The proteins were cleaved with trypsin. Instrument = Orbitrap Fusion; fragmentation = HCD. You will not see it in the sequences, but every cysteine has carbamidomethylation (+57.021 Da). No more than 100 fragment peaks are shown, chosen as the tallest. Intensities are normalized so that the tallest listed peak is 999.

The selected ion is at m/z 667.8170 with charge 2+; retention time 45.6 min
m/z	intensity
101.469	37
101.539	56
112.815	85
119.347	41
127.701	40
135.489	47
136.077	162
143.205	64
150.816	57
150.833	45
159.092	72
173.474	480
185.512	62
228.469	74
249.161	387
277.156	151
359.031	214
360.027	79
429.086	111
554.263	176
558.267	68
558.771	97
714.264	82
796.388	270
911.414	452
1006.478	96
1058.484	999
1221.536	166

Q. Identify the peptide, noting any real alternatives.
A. LYFDELSYER, probability 0.99

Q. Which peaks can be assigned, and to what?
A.
- 136.077: immonium Y
- 249.161: a_2
- 277.156: b_2
- 554.263: y_4
- 796.388: y_6
- 911.414: y_7
- 1058.484: y_8
- 1221.536: y_9